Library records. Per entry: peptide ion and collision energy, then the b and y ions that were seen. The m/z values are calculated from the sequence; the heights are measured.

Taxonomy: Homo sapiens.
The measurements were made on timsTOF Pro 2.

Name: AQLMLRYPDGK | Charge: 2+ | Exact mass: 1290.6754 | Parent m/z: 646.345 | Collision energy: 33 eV
m/z  rel. int. %  label
313.19  49  b3+
416.21  22  y4+
444.23  57  b4+
713.41  91  b6+
735.38  98  y6+
848.46  9  y7+
876.48  38  b7+
973.53  100  b8+
979.50  55  y8+
1088.56  82  b9+
1092.59  91  y9+
1145.58  50  b10+
1220.65  59  y10+

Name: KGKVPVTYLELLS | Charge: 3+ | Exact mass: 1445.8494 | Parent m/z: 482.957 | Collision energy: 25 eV
m/z  rel. int. %  label
219.13  81  y2+
413.29  98  b4+
493.81  73  b9++
558.33  88  b10++
609.41  55  b6+
614.87  100  b11++
737.41  54  y6+
873.52  26  b8+
986.60  56  b9+
1115.65  28  b10+

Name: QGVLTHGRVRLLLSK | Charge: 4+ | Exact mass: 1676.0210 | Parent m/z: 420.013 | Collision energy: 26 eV
m/z  rel. int. %  label
234.14  67  y2+
347.23  57  y3+
521.35  46  y9++
573.40  60  y5+
589.88  100  y10++
609.36  64  b11++
640.40  54  y11++
696.94  67  y12++
722.45  35  b13++
765.96  76  b14++
849.47  64  b8+

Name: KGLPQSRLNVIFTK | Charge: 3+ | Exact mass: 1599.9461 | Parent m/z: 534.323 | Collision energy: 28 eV
m/z  rel. int. %  label
248.16  55  y2+
299.21  58  b3+
395.23  40  y3+
497.79  54  b9++
539.32  10  y9++
547.33  52  b10++
603.87  25  b11++
607.38  26  y5+
651.88  100  y11++
677.40  39  b12++
708.42  51  y12++
721.42  26  y6+
736.93  84  y13++
767.45  24  b7+
834.51  26  y7+
880.54  17  b8+
1077.64  39  y9+
1205.70  38  y10+

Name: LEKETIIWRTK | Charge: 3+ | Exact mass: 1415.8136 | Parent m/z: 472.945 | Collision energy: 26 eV
m/z  rel. int. %  label
371.23  30  b3+
404.26  38  y3+
507.29  40  b8++
523.80  52  y8++
587.85  100  y9++
590.34  76  y4+
601.32  25  b5+
652.37  75  y10++
703.42  74  y5+
714.40  46  b6+
816.51  47  y6+
917.56  12  y7+
1046.60  49  y8+

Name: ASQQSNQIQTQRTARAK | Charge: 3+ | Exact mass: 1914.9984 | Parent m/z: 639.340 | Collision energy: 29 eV
m/z  rel. int. %  label
287.14  20  b3+
415.19  51  b4+
530.30  100  y9++
586.85  86  y10++
616.27  82  b6+
707.90  73  y12++
744.33  63  b7+
751.41  49  y13++
815.44  90  y14++
857.41  31  b8+
879.47  62  y15++
985.47  45  b9+

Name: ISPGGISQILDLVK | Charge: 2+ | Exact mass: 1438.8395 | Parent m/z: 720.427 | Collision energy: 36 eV
m/z  rel. int. %  label
359.27  30  y3+
412.22  42  b5+
474.29  56  y4+
525.30  52  b6+
587.38  24  y5+
612.34  16  b7+
700.46  22  y6+
740.39  49  b8+
828.52  17  y7+
853.48  22  b9+
915.55  100  y8+
966.56  44  b10+
1028.64  36  y9+
1081.59  23  b11+
1085.66  25  y10+
1142.68  49  y11+
1239.73  21  y12+
1293.74  7  b13+
1326.76  25  y13+

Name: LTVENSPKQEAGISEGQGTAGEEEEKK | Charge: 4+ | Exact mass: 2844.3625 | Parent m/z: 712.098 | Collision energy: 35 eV
m/z  rel. int. %  label
215.14  35  b2+
275.21  43  y2+
314.21  10  b3+
396.19  21  y6++
404.25  37  y3+
424.70  42  y7++
443.25  56  b4+
460.22  60  y8++
499.27  49  b9++
510.75  47  y9++
533.29  34  y4+
539.26  92  y10++
599.31  46  b11++
603.29  86  y11++
627.82  44  b12++
631.80  89  y12++
644.32  30  b6+
662.34  39  y5+
684.36  53  b13++
696.32  52  y13++
739.83  91  y14++
741.38  23  b7+
791.38  38  y6+
792.40  37  b15++
796.38  42  y15++
824.89  100  y16++
848.40  54  y7+
860.41  48  y17++
869.47  17  b8+
913.45  14  b18++
919.44  47  y8+
924.93  29  y18++
988.96  65  y19++
997.53  35  b9+
1020.48  8  y9+
1077.51  67  y10+
1101.53  64  y21++
1126.57  54  b10+
1145.05  21  y22++
1197.61  25  b11+
1202.07  55  y23++
1205.56  22  y11+
1254.63  30  b12+
1262.59  32  y12+
1266.59  29  y24++
1391.63  25  y13+
1478.66  30  y14+

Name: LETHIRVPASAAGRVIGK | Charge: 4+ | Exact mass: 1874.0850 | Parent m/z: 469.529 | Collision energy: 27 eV
m/z  rel. int. %  label
243.13  4  b2+
317.22  50  y3+
350.73  31  y7++
375.72  67  b6++
386.25  64  y8++
429.76  26  y9++
465.28  67  y10++
473.78  72  b8++
481.24  16  b4+
509.30  51  b9++
563.34  53  y12++
588.33  50  b11++
594.32  31  b5+
629.41  39  y6+
641.39  16  y13++
697.93  48  y14++
700.45  75  y7+
730.41  28  b14++
766.46  100  y15++
771.48  35  y8+
779.94  39  b15++
858.52  73  y9+
929.55  13  y10+
946.55  28  b8+
1026.61  19  y11+
1125.67  17  y12+

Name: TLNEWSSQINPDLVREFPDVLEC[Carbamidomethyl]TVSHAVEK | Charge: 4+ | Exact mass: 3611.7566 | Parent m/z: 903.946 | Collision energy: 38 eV
m/z  rel. int. %  label
375.22  71  y3+
458.22  100  b4+
515.75  72  y9++
644.30  20  b5+
731.34  47  b6+
769.42  27  y7+
930.45  42  y16++
946.43  25  b8+
1030.50  10  y9+
1059.51  34  b9+
1159.54  46  y10+
1173.55  46  b10+
1220.61  26  y21++
1272.63  30  y11+
1277.63  47  y22++
1441.72  51  y25++

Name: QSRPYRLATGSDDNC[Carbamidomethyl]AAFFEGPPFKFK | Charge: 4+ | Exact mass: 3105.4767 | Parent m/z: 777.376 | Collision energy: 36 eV
m/z  rel. int. %  label
294.18  24  y2+
372.20  27  b3+
382.23  48  y6++
410.74  54  y7++
422.28  9  y3+
475.26  41  y8++
537.30  27  b9++
548.79  30  y9++
565.81  29  b10++
569.34  28  y4+
609.32  23  b11++
622.33  53  y10++
657.85  27  y11++
666.40  79  y5+
666.84  21  b12++
724.35  37  b13++
763.45  100  y6+
773.38  38  y13++
781.37  75  b14++
820.47  42  y7+
861.39  27  b15++
887.92  24  y15++
896.91  48  b16++
932.42  73  b17++
949.51  85  y8+
988.95  26  y17++
1005.96  70  b18++
1073.59  20  b9+
1079.49  28  b19++
1096.58  26  y9+
1144.01  23  b20++
1172.52  34  b21++
1243.65  33  y10+
1314.69  23  y11+

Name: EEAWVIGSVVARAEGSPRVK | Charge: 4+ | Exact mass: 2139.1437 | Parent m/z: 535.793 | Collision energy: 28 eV
m/z  rel. int. %  label
259.09  18  b2+
330.13  15  b3+
402.28  26  y3+
499.34  23  y4+
516.21  16  b4+
535.81  27  y10++
585.34  65  y11++
615.28  15  b5+
634.88  34  y12++
643.39  11  y6+
678.39  20  y13++
706.90  100  y14++
763.44  45  y15++
812.98  32  y16++
821.42  17  b16++
843.47  6  y8+
872.41  16  b8+
1070.55  12  b10+